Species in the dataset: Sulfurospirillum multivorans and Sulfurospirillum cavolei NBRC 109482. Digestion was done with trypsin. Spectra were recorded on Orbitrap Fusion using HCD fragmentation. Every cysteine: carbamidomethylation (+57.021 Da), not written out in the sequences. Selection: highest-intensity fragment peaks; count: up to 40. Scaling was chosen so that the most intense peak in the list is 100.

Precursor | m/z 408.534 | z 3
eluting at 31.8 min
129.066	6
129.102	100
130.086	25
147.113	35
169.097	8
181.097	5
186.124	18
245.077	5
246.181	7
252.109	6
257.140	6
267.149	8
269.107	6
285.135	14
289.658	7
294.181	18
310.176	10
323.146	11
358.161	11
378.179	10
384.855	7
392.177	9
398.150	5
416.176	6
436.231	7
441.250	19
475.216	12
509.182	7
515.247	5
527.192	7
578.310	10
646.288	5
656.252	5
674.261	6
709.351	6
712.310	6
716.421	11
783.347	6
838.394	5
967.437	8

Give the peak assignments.
147.11 → y1 +K
294.18 → y2 +F
441.25 → y3 +F
578.31 → y4 +H
289.66 → y4++
709.35 → y5 +M
838.39 → y6 +E
967.44 → y7 +E
384.86 → y9+++ +GK
129.07 → b2 +AG
515.25 → b5 +KEE
646.29 → b6 +M
783.35 → b7 +H
392.18 → b7++
129.10 → y1-H2O
130.09 → y1-NH3
475.22 → y7-H2O++
398.15 → internal EMH
416.18 → internal MHF
527.19 → internal EEMH

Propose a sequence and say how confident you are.
AGKEEMHFFK (99%)